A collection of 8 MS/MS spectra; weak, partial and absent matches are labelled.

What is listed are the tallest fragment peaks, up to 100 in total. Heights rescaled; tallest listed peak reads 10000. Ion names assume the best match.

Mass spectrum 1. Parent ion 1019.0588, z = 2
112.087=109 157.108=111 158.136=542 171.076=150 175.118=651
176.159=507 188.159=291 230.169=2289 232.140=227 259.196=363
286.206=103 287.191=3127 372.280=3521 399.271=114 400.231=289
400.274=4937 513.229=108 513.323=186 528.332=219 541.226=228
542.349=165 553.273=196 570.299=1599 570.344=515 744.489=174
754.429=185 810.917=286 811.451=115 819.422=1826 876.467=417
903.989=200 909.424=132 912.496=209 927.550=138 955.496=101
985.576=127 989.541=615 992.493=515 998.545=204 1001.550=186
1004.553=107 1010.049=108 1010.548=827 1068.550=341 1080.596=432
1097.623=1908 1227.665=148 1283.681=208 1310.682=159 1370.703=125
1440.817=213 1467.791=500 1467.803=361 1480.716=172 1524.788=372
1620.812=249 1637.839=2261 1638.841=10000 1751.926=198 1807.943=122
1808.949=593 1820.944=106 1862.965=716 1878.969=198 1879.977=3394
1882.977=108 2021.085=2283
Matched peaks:
y1: 175.118
y2: 232.140
y4: 400.231
y6: 570.299
y7: 927.550
y9: 1097.623
y11: 1283.681
y12: 1370.703
y13: 1467.791
y14: 1524.788
y15: 1637.839
y15(2+): 819.422
b1: 287.191
b2: 400.274
b3: 513.323
b4: 570.344
b6: 754.429
b7: 811.451
b11: 1467.803
y1-H2O: 157.108
y6-NH3: 553.273
y9-NH3: 1080.596
y15-NH3: 1620.812
y15-NH3(2+): 810.917
a1: 259.196
a2: 372.280
a4: 542.349
p-H2O(2+): 1010.049
p-NH3(2+): 1010.548
internal P(ox)G: 171.076
internal P(ox)GK(tmt): 528.332
internal P(ox)GPSGE: 541.226
Imm-R-NH3: 112.087
whole tag: 230.169
Proposed sequence: (tmt)-GLP(ox)GPSGEP(ox)GK(tmt)P(ox)GPAGR (confidence 75%); alternatively other (confidence 25%)

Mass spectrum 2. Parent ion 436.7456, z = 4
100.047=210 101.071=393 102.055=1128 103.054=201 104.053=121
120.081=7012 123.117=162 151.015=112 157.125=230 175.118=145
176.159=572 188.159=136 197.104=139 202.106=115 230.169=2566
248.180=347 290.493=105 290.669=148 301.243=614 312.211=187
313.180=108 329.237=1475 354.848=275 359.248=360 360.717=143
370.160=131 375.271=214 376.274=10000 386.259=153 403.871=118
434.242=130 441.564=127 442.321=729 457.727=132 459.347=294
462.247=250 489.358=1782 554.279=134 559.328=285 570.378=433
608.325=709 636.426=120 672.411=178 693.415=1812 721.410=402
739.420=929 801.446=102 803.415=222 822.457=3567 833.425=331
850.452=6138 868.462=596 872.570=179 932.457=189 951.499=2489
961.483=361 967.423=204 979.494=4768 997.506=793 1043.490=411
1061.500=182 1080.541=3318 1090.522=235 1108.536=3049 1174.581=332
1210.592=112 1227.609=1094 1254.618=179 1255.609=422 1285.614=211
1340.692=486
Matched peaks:
y1: 376.274
y2: 489.358
y3: 636.426
y6: 1061.500
y7: 1174.581
b1: 329.237
b2: 442.321
b3: 570.378
b5: 850.452
b6: 979.494
b7: 1108.536
b8: 1255.609
y1-NH3: 359.248
y6-H2O: 1043.490
y8-NH3: 1285.614
b5-NH3: 833.425
b6-H2O: 961.483
b7-H2O: 1090.522
a1: 301.243
a5: 822.457
a6: 951.499
a7: 1080.541
a8: 1227.609
Imm-Q: 101.071
Imm-E: 102.055
Imm-F: 120.081
whole tag: 230.169
Proposed sequence: (tmt)-VLQLEEEFIK(tmt), carrying a calcium ion in place of two protons (+37.947 Da) at an undetermined site (confidence 90%)

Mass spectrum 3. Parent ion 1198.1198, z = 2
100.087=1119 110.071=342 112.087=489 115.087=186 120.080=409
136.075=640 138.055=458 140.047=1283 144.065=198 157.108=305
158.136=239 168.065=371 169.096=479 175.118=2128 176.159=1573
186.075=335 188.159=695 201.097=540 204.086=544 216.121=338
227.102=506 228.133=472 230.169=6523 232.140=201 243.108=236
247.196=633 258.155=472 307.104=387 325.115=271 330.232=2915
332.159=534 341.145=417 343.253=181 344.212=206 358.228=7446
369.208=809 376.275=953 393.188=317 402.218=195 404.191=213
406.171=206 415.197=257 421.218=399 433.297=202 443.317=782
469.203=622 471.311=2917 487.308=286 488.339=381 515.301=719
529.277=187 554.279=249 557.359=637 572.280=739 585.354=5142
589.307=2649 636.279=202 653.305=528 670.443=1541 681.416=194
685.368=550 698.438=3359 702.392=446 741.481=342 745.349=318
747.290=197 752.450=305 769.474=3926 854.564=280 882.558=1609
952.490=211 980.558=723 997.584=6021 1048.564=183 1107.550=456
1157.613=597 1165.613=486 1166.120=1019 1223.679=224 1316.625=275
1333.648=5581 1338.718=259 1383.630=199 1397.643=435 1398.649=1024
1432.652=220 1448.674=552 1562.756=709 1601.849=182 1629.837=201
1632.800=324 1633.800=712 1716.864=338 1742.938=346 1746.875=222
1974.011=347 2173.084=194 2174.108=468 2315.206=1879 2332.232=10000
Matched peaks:
y1: 175.118
y5: 653.305
y11: 1397.643
b1: 358.228
b2: 471.311
b3: 585.354
b4: 698.438
b5: 769.474
b6: 882.558
b7: 997.584
b9: 1223.679
y1-H2O: 157.108
y2-CH4SO: 258.155
y3-CH4SO: 421.218
y5-CH4SO: 589.307
y5-NH3: 636.279
y6-CH4SO: 702.392
y9-CH4SO: 1107.550
y11-CH4SO: 1333.648
y12-CH4SO: 1448.674
y14-CH4SO: 1632.800
b4-NH3: 681.416
b5-NH3: 752.450
b7-NH3: 980.558
a1: 330.232
a2: 443.317
a3: 557.359
a4: 670.443
a5: 741.481
a6: 854.564
p-CH4SO(2+): 1165.613
internal PAY: 332.159
internal PEN: 341.145
internal NQY: 406.171
internal PENQ: 469.203
internal PENQYL: 745.349
Imm-R-NH3: 112.087
Imm-Y: 136.075
whole tag: 230.169
p-CH4SO(2+) 13C: 1166.120
y11 13C: 1398.649
y14-CH4SO 13C: 1633.800
Proposed sequence: (tmt)-QLNLAIDPENQYLPAYM(ox)R at M+1 (confidence 65%); alternatively (tmt)-QLNLAIDPENQYLP(ox)AYMR at M+1 (confidence 15%); alternatively (tmt)-QLNLAIDPEN(deam)QYLPAYM(ox)R (confidence 15%)

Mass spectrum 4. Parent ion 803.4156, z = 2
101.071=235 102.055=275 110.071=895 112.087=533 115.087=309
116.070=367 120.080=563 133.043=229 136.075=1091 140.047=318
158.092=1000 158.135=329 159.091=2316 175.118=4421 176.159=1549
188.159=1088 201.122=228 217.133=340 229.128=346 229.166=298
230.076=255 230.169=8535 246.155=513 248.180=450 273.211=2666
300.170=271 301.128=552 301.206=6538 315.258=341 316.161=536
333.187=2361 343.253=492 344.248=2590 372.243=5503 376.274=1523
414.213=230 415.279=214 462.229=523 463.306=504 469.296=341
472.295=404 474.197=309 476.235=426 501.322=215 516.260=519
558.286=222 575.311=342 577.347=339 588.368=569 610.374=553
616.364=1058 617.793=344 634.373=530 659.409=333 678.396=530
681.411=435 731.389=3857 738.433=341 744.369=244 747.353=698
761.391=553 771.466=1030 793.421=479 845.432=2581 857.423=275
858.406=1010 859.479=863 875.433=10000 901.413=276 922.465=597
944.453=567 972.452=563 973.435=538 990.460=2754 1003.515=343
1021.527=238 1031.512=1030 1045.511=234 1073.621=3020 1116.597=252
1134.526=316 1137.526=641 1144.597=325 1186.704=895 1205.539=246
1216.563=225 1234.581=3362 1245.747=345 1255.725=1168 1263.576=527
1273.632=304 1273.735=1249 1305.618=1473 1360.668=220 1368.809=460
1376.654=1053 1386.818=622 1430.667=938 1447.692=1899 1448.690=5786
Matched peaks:
y1: 175.118
y2: 246.155
y3: 333.187
y4: 462.229
y5: 575.311
y6: 761.391
y7: 875.433
y8: 990.460
y9: 1137.526
y10: 1234.581
y10(2+): 617.793
y11: 1305.618
b1: 301.206
b2: 372.243
b3: 469.296
b4: 616.364
b5: 731.389
b6: 845.432
b7: 1031.512
b8: 1144.597
b9: 1273.632
b10: 1360.668
y1-NH3: 158.092
y2-NH3: 229.128
y3-NH3: 316.161
y5-NH3: 558.286
y6-NH3: 744.369
y7-H2O: 857.423
y7-NH3: 858.406
y8-H2O: 972.452
y8-NH3: 973.435
y10-H2O: 1216.563
a1: 273.211
a2: 344.248
a4: 588.368
a7: 1003.515
a8: 1116.597
internal N(deam)N: 230.076
internal WL: 300.170
internal NW: 301.128
internal NWL: 414.213
internal PFN(deam)N: 474.197
Imm-E: 102.055
Imm-R-NH3: 112.087
Imm-F: 120.080
Imm-W: 159.091
whole tag: 230.169
Proposed sequence: (tmt)-AAPFN(deam)NWLESAR (confidence 99%)

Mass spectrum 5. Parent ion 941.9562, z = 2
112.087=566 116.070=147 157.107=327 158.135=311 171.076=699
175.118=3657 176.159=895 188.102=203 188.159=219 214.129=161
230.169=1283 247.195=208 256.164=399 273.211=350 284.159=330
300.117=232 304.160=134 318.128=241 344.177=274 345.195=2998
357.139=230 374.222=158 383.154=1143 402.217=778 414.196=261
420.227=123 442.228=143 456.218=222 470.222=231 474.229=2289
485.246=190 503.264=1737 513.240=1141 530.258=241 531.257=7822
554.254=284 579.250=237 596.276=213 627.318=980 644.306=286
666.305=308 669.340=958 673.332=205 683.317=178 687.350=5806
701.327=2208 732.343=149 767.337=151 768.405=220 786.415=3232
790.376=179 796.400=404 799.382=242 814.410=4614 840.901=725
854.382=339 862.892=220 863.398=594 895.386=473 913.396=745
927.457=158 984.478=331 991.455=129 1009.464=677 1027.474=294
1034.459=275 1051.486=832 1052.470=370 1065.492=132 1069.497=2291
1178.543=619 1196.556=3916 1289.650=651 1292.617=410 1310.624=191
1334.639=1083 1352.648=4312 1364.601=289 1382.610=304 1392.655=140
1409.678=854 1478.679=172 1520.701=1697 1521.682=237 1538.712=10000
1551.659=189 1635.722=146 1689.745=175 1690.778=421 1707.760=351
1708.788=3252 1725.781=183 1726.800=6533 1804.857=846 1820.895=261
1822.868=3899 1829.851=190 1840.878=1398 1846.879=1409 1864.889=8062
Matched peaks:
y1: 175.118
y2: 304.160
y4: 474.229
y6: 687.350
y10: 1069.497
y13: 1352.648
y15: 1538.712
b1: 345.195
b2: 402.217
b3: 531.257
b4: 644.306
b5: 701.327
b6: 814.410
b7: 927.457
b8: 984.478
b10: 1196.556
b12: 1409.678
b14(2+): 790.376
b15: 1708.788
y1-H2O: 157.107
y4-H2O: 456.218
y6-H2O: 669.340
y10-H2O: 1051.486
y10-NH3: 1052.470
y13-H2O: 1334.639
y14-H2O(2+): 732.343
y15-H2O: 1520.701
y15-NH3: 1521.682
b5-H2O: 683.317
b6-H2O: 796.400
b10-H2O: 1178.543
b12-NH3: 1392.655
b15-H2O: 1690.778
a2: 374.222
a3: 503.264
a5: 673.332
a6: 786.415
internal P(ox)G: 171.076
internal GR: 214.129
internal P(ox)GI: 284.159
internal GEP(ox): 300.117
internal GEP(ox)G: 357.139
internal P(ox)GPD: 383.154
internal P(ox)GPDGR: 596.276
Imm-R-NH3: 112.087
whole tag: 230.169
Proposed sequence: (tmt)-DGEP(ox)GIP(ox)GPDGRP(ox)GER (confidence 75%); alternatively other (confidence 25%)

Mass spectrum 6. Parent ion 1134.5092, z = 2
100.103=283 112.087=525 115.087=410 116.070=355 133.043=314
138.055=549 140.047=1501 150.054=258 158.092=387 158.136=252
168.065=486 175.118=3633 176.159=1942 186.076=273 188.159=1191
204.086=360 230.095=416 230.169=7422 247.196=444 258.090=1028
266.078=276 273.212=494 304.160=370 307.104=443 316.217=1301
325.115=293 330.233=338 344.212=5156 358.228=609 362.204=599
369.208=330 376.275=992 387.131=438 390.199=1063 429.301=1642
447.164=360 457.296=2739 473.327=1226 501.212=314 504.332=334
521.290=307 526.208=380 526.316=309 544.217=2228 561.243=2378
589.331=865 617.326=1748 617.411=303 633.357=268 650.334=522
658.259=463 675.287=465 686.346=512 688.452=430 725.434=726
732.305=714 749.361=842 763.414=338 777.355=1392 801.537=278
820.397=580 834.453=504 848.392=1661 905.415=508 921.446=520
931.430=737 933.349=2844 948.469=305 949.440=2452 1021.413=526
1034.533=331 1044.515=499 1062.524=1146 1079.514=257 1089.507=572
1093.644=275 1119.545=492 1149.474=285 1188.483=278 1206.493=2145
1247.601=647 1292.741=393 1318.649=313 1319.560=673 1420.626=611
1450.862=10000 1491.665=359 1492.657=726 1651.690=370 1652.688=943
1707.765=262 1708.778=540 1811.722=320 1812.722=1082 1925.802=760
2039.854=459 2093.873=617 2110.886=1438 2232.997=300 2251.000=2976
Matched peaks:
y1: 175.118
y2: 304.160
y4: 561.243
y5: 675.287
y6: 732.305
y8: 1021.413
y9: 1149.474
y10: 1206.493
y12: 1420.626
y13: 1491.665
y14: 1651.690
y15: 1811.722
b1: 344.212
b2: 457.296
b3: 617.326
b4: 777.355
b5: 848.392
b6: 949.440
b7: 1062.524
b8: 1119.545
b9: 1247.601
b10: 1318.649
b13: 1707.765
y1-NH3: 158.092
y3-NH3: 447.164
y4-NH3: 544.217
y5-NH3: 658.259
y7-NH3: 933.349
y10-H2O: 1188.483
b6-H2O: 931.430
b7-H2O: 1044.515
a1: 316.217
a2: 429.301
a3: 589.331
a4: 749.361
a5: 820.397
a6: 921.446
a7: 1034.533
internal PC(cam)-CO: 230.095
internal PC(cam): 258.090
internal PC(cam)E: 387.131
Imm-R-NH3: 112.087
Imm-C(cam): 133.043
whole tag: 230.169
Proposed sequence: (tmt)-NLC(cam)C(cam)ATIGQAW(diox)GNPC(cam)ER (confidence 90%)

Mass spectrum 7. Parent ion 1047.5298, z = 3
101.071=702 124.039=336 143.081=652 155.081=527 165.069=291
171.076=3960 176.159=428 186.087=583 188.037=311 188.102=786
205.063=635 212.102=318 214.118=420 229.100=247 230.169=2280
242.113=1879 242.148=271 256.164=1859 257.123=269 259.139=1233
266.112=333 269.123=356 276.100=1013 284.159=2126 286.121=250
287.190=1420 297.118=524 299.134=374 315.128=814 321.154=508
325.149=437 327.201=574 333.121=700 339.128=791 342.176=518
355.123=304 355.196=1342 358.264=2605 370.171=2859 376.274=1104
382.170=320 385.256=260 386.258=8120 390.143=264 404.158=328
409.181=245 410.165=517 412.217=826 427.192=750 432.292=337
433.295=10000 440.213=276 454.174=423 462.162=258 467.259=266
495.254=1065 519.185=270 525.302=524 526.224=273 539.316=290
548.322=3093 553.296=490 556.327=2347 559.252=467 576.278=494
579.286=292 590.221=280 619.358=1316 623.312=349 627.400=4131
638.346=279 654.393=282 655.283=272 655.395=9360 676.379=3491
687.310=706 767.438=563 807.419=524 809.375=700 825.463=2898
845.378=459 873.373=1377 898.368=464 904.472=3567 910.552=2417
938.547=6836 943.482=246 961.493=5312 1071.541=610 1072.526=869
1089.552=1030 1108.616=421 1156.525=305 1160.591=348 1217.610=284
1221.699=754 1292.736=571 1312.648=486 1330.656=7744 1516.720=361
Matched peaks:
y1: 376.274
y2: 433.295
y3: 548.322
y4: 619.358
y5: 676.379
y6: 807.419
y7: 904.472
y8: 961.493
y9: 1089.552
y10: 1160.591
y11: 1217.610
y12: 1330.656
y14: 1516.720
b1: 287.190
b2: 386.258
b4: 556.327
b5: 655.395
b7: 825.463
b8: 938.547
b10: 1108.616
b11: 1221.699
b12: 1292.736
y8-H2O: 943.482
y9-H2O: 1071.541
y9-NH3: 1072.526
y12-H2O: 1312.648
a2: 358.264
a5: 627.400
a8: 910.552
internal P(ox)G-CO: 143.081
internal GP: 155.081
internal P(ox)G: 171.076
internal QG: 186.087
internal GM(ox): 205.063
internal PM: 229.100
internal P(ox)GA: 242.113
internal GLA: 242.148
internal GAQ: 257.123
internal M(ox)Q: 276.100
internal P(ox)GI: 284.159
internal GPM: 286.121
internal QGE-H2O: 297.118
internal QGE: 315.128
internal GM(ox)Q: 333.121
internal P(ox)GLA: 355.196
internal P(ox)GAQ: 370.171
internal GM(ox)QG: 390.143
internal AGM(ox)Q: 404.158
internal P(ox)GLAG: 412.217
internal P(ox)GAQG: 427.192
internal P(ox)GVP(ox)G: 440.213
internal M(ox)QGE: 462.162
internal P(ox)GVP(ox)GI: 553.296
internal P(ox)GLAGM(ox): 559.252
Imm-Q: 101.071
whole tag: 230.169
Proposed sequence: (tmt)-GVP(ox)GVP(ox)GIP(ox)GLAGM(ox)QGEP(ox)GAQGPMGADGK(tmt) (confidence 75%); alternatively other (confidence 25%)

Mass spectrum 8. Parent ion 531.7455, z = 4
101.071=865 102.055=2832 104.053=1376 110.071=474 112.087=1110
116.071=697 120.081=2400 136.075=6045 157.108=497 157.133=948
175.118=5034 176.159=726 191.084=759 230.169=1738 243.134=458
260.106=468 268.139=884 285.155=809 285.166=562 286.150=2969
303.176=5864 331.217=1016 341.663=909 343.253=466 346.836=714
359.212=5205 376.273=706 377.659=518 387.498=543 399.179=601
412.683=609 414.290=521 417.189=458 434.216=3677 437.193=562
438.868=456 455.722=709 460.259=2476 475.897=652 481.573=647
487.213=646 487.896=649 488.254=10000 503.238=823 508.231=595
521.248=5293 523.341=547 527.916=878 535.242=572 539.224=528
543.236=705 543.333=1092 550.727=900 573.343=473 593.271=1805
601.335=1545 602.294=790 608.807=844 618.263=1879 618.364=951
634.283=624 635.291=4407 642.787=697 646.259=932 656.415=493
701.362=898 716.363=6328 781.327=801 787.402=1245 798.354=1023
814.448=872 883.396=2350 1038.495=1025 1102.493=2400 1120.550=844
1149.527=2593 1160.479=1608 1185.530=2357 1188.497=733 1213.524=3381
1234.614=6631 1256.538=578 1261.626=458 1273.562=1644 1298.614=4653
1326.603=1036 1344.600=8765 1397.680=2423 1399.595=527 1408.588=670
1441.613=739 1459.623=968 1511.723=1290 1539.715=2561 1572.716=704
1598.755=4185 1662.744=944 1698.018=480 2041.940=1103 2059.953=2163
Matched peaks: -
Proposed sequence: not identified

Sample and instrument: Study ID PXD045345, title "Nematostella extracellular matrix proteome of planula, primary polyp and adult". The sample was obtained from Nematostella vectensis. The study defines the extracellular matrix proteome (matrisome) of the sea anemone Nematostella vectensis and how it changes across life stages. Decellularized mesoglea from planula larvae (3 dpf), primary polyps (10 dpf) and adults was analysed in biological triplicates by TMT9plex quantitative proteomics with high pH fractionation. The proteins had been digested by trypsin. Recorded on Q Exactive.